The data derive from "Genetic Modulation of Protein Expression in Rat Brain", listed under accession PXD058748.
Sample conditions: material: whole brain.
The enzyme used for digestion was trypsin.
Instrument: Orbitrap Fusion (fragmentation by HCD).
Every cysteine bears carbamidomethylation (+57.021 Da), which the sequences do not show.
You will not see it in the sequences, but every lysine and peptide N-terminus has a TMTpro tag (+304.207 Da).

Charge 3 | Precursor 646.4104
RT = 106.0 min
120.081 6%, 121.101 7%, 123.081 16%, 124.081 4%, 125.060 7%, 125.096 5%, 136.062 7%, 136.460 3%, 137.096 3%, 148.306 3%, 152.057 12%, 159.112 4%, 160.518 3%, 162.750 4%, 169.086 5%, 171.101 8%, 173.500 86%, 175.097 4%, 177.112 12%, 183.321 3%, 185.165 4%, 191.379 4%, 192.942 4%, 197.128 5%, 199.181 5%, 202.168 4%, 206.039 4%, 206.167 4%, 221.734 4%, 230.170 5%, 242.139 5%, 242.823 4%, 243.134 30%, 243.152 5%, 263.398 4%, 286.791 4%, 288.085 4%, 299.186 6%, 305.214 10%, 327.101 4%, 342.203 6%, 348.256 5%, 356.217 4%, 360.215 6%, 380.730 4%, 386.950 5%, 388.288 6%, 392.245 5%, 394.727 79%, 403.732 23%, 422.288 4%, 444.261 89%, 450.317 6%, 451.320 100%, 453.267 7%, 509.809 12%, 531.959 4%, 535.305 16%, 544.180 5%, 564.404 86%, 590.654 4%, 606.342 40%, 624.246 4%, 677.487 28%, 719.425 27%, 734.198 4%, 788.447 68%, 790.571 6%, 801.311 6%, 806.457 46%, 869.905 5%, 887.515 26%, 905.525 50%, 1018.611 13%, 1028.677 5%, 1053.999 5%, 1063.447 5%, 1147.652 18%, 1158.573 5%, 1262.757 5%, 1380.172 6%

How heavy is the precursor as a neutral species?
1936.209 Da. Working: subtract the proton mass 1.00728 from the m/z, then multiply by 3.

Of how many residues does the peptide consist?
Number of residues: 12.

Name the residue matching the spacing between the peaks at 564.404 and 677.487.
The gap amounts to 113.083; the matching residue is leucine or isoleucine (L/I) at residue mass 113.084.

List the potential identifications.
TEALSVIELLLK
Certainty: secure, 99%

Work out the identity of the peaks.
m/z 451.32: y1
m/z 564.40: y2
m/z 788.45: b5-18
m/z 905.53: b6
m/z 806.46: b5
m/z 606.34: b3
m/z 243.13: IE internal
m/z 677.49: y3
m/z 719.43: b4
m/z 887.52: b6-18
m/z 1147.65: b8
m/z 535.31: b2
m/z 1018.61: b7
m/z 305.21: intact tag
m/z 790.57: y4
m/z 342.20: VIE internal
m/z 356.22: IEL internal

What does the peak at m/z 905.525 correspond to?
m/z 905.525 is due to b6, that is, the first 6 residues (TEALSV), charge 1+.

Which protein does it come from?
Ecm29 proteasome adaptor and scaffold (Ecpas, A0A8I6A123), residues 1824 to 1835.

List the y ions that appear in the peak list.
y1, y2, y3 and y4.